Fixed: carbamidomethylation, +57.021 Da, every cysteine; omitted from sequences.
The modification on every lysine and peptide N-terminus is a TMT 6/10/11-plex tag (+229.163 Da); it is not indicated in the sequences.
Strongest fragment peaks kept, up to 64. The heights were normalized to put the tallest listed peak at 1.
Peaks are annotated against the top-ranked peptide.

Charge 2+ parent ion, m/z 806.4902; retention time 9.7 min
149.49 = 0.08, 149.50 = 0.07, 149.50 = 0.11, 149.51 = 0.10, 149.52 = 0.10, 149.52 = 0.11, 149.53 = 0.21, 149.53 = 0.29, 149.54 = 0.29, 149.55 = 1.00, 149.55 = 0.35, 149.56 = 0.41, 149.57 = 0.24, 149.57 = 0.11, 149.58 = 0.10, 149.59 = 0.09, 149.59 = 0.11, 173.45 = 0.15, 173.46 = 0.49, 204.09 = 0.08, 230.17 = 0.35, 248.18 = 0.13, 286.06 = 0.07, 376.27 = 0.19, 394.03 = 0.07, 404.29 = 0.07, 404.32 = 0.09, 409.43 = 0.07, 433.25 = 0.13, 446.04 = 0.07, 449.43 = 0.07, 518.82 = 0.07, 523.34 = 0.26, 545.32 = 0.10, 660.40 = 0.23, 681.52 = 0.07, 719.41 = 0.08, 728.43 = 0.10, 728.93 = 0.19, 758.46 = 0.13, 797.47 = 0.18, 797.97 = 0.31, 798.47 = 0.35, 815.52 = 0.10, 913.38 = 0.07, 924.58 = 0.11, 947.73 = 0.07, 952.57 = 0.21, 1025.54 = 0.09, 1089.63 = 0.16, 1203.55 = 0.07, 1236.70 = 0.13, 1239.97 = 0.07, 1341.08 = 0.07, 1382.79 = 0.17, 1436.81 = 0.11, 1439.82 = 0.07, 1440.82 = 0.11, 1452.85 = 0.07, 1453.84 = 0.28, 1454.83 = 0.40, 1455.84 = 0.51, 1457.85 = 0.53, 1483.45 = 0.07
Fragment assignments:
* 376.27 = y1
* 523.34 = y2
* 660.40 = y3
* 797.47 = y4
* 1025.54 = y6
* 815.52 = b3
* 952.57 = b4
* 1089.63 = b5
* 545.32 = b5^2+
* 1236.70 = b6
* 924.58 = a4
* 797.97 = p-NH3^2+
* 230.17 = intact tag
* 798.47 = p-NH3^2+ iso1
Sequences that fit:
1) KNNHHFK 0.99
Error: +2.8 ppm
Matched intensity: 24%
Backbone bonds with an ion: 5 of 6
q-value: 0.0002
Protein: Gamma-glutamyl hydrolase (GGH, Q92820)
Location: 281-287
Stretches of unproven order: none

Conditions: The sample comes from Homo sapiens. Protein digestion was performed with trypsin. Mass spectrometer Orbitrap Fusion, fragmentation HCD.